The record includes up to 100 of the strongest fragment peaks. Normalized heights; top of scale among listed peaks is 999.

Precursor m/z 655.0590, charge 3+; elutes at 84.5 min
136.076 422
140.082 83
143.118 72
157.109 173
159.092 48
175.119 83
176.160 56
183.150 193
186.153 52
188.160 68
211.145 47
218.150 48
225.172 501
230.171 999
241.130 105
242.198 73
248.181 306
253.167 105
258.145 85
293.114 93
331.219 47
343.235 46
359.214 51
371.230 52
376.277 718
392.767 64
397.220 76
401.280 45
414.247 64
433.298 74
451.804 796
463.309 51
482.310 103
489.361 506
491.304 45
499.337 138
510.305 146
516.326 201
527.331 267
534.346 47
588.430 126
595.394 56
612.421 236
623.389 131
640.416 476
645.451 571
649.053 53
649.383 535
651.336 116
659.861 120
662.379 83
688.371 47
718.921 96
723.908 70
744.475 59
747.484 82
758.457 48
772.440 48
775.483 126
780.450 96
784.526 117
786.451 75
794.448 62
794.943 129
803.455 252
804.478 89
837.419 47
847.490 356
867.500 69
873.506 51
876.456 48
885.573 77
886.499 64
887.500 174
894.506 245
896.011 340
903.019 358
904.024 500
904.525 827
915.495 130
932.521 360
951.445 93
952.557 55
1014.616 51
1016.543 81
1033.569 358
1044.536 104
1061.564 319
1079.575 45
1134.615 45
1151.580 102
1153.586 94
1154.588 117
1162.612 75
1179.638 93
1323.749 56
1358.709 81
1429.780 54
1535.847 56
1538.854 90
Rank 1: RISGLIYEETRGVLK(+229.16) (99%)
Molecular formula: C85[13C]4H152N23[15N]O25
Theoretical neutral mass: 1962.1465 Da
Precursor mass error: +4.4 ppm
Neutral mass: 1962.155 Da
Residues the ladder does not order: S3-G4, Y7-E8
Ions assigned: 376.277 [y1 +K(+229.16)], 489.361 [y2 +L], 588.430 [y3 +V], 645.451 [y4 +G], 401.280 [y5 2+ +R], 451.804 [y6 2+ +T], 516.326 [y7 2+ +E], 1323.749 [y9 +YE], 662.379 [y9 2+], 718.921 [y10 2+ +I], 847.490 [y13 2+ +SGL], 904.024 [y14 2+ +I], 414.247 [b4], 527.331 [b5 +L], 640.416 [b6 +I], 932.521 [b8 +YE], 1061.564 [b9 +E], 1162.612 [b10 +T], 659.861 [b11 2+ +R], 688.371 [b12 2+ +G], 794.448 [b14 2+ +VL], 784.526 [y5-NH3], 392.767 [y5-NH3 2+], 885.573 [y6-NH3], 1014.616 [y7-NH3], 253.167 [b2-NH3], 397.220 [b4-NH3], 510.305 [b5-NH3], 623.389 [b6-NH3], 786.451 [b7-NH3], 915.495 [b8-NH3], 1044.536 [b9-NH3], 1358.709 [b12-NH3], 242.198 [a2], 499.337 [a5], 612.421 [a6], 904.525 [a8], 1033.569 [a9], 1134.615 [a10], 649.053 [precursor-H2O 3+], 649.383 [precursor-NH3 3+], 258.145 [internal ISG], 293.114 [internal YE], 371.230 [internal ISGL], 136.076 [Imm-Y], 230.171 [cleaved tag]

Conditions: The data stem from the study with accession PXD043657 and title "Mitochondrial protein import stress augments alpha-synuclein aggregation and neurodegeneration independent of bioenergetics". The sample is from Mus musculus. For digestion, trypsin was used. Acquisition instrument: Orbitrap Fusion Lumos.